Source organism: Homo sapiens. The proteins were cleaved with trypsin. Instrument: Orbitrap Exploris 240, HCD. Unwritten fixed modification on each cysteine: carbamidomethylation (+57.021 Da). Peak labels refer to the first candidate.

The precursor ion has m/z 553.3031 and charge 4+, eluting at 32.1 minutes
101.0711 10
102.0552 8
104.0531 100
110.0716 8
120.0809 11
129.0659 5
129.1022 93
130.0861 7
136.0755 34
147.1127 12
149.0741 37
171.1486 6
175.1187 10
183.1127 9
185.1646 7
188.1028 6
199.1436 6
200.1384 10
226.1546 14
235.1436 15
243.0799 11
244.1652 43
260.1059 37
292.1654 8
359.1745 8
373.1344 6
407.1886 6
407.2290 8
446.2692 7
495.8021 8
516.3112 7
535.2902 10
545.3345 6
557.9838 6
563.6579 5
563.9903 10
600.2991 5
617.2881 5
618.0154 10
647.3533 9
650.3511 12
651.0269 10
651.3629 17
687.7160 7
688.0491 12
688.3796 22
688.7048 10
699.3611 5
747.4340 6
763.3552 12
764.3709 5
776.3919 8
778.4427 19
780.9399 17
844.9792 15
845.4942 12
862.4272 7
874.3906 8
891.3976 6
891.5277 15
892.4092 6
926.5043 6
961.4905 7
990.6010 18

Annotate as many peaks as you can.
ion	m/z
y1 +K	147.11
y2 +P	244.17
y3 +Y	407.23
y5 +DK	650.35
y6 +K	778.44
y7 +I	891.53
y7^2	446.27
y8 +V	990.60
y8^2	495.80
y9^2 +V	545.33
y14^2	844.98
y14^3	563.66
y15^2 +Y	926.50
y15^3	618.02
y16^3 +V	651.03
b2 +MQ	260.11
b3 +V	359.17
b17^3	688.70
y1-H2O	129.10
y1-NH3	130.09
y2-H2O	226.15
b2-NH3	243.08
internal VV-CO	171.15
internal VV	199.14
internal YK	292.17
internal DEQ	373.13
internal KDKY	535.29
imm(Q)	101.07
imm(E)	102.06
imm(M)	104.05
imm(Y)	136.08
y14^3 iso1	563.99
y16^3 iso1	651.36

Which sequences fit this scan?
MQVYKDEQVVVIKDKYPK
Est. probability: 99%